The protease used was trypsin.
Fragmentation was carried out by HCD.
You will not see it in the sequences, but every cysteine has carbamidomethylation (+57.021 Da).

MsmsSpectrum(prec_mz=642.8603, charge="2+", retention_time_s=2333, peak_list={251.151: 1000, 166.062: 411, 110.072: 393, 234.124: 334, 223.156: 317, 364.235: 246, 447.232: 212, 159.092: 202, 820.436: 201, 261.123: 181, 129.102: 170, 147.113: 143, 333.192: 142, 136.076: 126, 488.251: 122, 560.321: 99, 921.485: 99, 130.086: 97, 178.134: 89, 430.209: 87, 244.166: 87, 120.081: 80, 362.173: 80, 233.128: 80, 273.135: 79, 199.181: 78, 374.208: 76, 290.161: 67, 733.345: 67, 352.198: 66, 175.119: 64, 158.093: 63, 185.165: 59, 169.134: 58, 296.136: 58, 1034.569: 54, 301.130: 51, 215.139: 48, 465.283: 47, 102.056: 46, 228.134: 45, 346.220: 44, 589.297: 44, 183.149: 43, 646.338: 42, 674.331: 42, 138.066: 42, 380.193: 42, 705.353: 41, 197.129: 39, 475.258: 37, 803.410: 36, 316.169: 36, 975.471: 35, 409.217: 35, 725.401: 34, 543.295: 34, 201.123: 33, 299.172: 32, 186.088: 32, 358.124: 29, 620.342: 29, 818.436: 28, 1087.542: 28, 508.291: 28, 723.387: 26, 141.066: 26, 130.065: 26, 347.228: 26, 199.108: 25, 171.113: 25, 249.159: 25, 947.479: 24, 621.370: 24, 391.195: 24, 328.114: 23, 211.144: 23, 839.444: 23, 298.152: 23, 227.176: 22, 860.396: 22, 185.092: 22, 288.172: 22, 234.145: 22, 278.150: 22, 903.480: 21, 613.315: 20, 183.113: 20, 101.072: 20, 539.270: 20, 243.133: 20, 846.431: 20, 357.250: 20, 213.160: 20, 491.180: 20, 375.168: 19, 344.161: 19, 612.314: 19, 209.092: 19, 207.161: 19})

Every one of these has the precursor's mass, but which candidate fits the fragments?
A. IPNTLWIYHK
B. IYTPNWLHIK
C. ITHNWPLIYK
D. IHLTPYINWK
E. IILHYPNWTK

IHLTPYINWK (D). Matched b and y ion counts: 5 for A, 3 for B, 3 for C, 12 for D and 2 for E.

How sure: firm, 99%
Ion assignments:
251.151  b2
110.072  immonium H
223.156  a2
364.235  b3
447.232  y3
159.092  immonium W
820.436  y6
261.123  int(PY)
129.102  y1-H2O
147.113  y1
333.192  y2
136.076  immonium Y
488.251  int(PYIN)
560.321  y4
921.485  y7
130.086  y1-NH3
430.209  y3-NH3
362.173  int(TPY)
233.128  int(PY-CO)
273.135  int(NW-CO)
374.208  int(PYI)
352.198  int(HLT)
1034.569  y8
301.130  int(NW)
215.139  int(LT)
465.283  b4
228.134  int(IN)
346.220  b3-H2O
674.331  int(PYINW)
197.129  int(LT-H2O)
475.258  int(LTPY)
803.410  y6-NH3
316.169  y2-NH3
725.401  b6
543.295  y4-NH3
723.387  y5
199.108  int(TP)
171.113  int(TP-CO)
903.480  y7-H2O
344.161  int(TPY-H2O)